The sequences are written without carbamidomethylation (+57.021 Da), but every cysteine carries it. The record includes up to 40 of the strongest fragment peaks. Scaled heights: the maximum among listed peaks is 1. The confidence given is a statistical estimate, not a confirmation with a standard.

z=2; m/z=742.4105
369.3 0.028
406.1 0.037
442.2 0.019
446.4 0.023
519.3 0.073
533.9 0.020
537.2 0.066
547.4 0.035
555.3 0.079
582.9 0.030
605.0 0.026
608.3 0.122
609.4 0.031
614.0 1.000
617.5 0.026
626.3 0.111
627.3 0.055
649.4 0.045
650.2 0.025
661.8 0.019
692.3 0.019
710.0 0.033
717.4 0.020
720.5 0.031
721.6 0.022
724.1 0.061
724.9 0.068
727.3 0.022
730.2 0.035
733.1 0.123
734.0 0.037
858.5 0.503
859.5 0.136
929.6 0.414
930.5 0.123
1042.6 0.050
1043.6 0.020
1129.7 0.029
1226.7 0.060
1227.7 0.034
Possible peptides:
#1 EGAPSIAPTLTLTGR	almost certain
PTMs: none; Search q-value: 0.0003; Neutral mass: 1482.806 Da; Residues the ladder does not order: E1-G2, P8-L10, L12-R15
Fragment annotation: 442.2 (b5) | 446.4 (y4) | 537.2 (b6-18) | 547.4 (y5) | 555.3 (b6) | 608.3 (b7-18) | 609.4 (b7-18+i) | 614.0 (y12^2) | 626.3 (b7) | 627.3 (b7+i) | 649.4 (y13^2) | 733.1 (precursor-18^2) | 858.5 (y8) | 859.5 (y8+i) | 929.6 (y9) | 930.5 (y9+i) | 1042.6 (y10) | 1043.6 (y10+i) | 1129.7 (y11) | 1226.7 (y12) | 1227.7 (y12+i)

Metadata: This one is from Ceratopteris richardii. The sample: run type: fraction series; material: frond extract; extract: native extract, size exclusion chromatography. Protease: trypsin. Recorded on Orbitrap Fusion. Expect fragment mass errors of up to 0.5 m/z.